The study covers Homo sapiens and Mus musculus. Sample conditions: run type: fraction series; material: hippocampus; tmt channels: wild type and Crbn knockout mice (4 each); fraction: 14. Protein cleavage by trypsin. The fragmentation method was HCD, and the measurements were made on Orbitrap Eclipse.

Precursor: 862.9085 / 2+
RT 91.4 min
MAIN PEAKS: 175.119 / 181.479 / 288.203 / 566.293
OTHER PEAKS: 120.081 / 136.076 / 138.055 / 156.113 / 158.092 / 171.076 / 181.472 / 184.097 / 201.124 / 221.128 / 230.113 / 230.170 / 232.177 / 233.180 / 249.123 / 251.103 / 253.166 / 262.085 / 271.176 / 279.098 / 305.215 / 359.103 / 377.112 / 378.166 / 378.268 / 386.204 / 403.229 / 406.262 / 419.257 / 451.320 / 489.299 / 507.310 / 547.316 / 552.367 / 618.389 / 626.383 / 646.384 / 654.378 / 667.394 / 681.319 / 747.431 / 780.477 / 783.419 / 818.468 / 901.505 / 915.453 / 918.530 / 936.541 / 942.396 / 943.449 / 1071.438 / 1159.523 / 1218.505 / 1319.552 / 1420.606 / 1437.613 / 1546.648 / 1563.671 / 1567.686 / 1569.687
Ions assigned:
m/z 175.12: y1
m/z 288.20: y2
m/z 403.23: y3
m/z 566.29: y4
m/z 681.32: y5
m/z 942.40: y7
m/z 1071.44: y8
m/z 1218.51: y9
m/z 1319.55: y10
m/z 406.26: b1
m/z 507.31: b2
m/z 654.38: b3
m/z 783.42: b4
m/z 943.45: b5
m/z 1159.52: b7
m/z 1437.61: b9
m/z 158.09: y1-NH3
m/z 271.18: y2-NH3
m/z 386.20: y3-NH3
m/z 489.30: b2-H2O
m/z 378.27: a1
m/z 626.38: a3
m/z 915.45: a5
m/z 221.13: internal-TF-CO
m/z 249.12: internal-TF
m/z 251.10: internal-DY-CO
m/z 262.09: internal-C(cam)T
m/z 279.10: internal-DY
m/z 359.10: internal-C(cam)TD-H2O
m/z 377.11: internal-C(cam)TD
m/z 378.17: internal-TFE
m/z 120.08: F immonium
m/z 136.08: Y immonium
m/z 305.22: whole tag
Sequences that fit:
1) (tmtpro)-TTFEC(cam)TDYDLR	99%
Formula: C68[13C]7H114N16[15N]2O26S
Monoisotopic mass: 1723.8048 Da
Matched intensity: 64%
Cleavages seen: 10 of 10
Source protein: Transcription termination factor 2, mitochondrial (Mterf2, Q8BKY8)
Residues: 272-282
Observed mass: 1723.802 Da